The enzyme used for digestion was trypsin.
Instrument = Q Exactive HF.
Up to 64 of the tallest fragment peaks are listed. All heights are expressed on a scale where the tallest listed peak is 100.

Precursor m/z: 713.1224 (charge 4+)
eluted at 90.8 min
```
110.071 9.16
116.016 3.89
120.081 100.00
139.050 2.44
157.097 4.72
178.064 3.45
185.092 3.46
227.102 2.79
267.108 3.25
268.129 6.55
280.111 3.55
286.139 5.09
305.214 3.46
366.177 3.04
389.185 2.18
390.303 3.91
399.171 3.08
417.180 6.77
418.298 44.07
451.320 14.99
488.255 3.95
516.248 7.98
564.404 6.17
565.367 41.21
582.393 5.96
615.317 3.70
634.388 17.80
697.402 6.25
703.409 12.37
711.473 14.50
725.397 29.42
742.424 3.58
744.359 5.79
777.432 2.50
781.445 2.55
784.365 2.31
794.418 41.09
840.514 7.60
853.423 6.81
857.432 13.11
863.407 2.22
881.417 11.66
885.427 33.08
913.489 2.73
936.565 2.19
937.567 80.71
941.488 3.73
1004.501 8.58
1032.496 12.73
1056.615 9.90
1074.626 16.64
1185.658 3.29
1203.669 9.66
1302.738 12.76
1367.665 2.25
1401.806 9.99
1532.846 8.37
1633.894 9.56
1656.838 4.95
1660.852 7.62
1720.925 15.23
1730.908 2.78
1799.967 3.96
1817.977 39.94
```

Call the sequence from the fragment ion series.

The precursor m/z of 713.1224 at charge 4+ translates to a neutral mass of 2848.460 Da.

y series | from C-terminus | start H2O + H+ (19.018):
y1 451.320: +432.302 = K(+304.21)
y2 564.404: +113.084 = L/I
y3 711.473: +147.069 = F
y4 840.514: +129.041 = E
y5 937.567: +97.053 = P
y6 1074.626: +137.059 = H
y7 1203.669: +129.043 = E
y8 1302.738: +99.069 = V
y9 1401.806: +99.068 = V
y10 1532.846: +131.040 = M
y11 1633.894: +101.048 = T
y12 1720.925: +87.031 = S
y13 1817.977: +97.052 = P
Mass difference, last y ion to MH+: 1031.49 = a gap, left open

b ladder, read from the N-terminal end, beginning with a proton (1.007):
b1 418.298: +417.291 = L/I with the terminal +304.21
b2 565.367: +147.069 = F
b3 725.397: +160.030 = C(+57.02)
b4 885.427: +160.030 = C(+57.02)
b5 1032.496: +147.069 = F

Result: [TMTpro]-LFC[Carbamidomethyl]C[Carbamidomethyl]FPSTMVVEHPEFLK[TMTpro], 2848.461 Da (calculated). The masses do not tell L from I, so that choice is not read from the ladders.

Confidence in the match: near certain
Peaks accounted for:
110.071: imm(H)
120.081: imm(F)
157.097: internal PS-28
185.092: internal PS
227.102: internal PE
267.108: internal EH
268.129: internal PST-18
286.139: internal PST
305.214: tag ion
366.177: internal VEH
390.303: a1
417.180: internal PSTM
418.298: b1
451.320: y1
516.248: internal PSTMV
564.404: y2
565.367: b2
615.317: internal PSTMVV
697.402: a3
711.473: y3
725.397: b3
840.514: y4
857.432: a4
885.427: b4
937.567: y5
1004.501: a5
1032.496: b5
1056.615: y6-18
1074.626: y6
1185.658: y7-18
1203.669: y7
1302.738: y8
1401.806: y9
1532.846: y10
1633.894: y11
1720.925: y12
1799.967: y13-18
1817.977: y13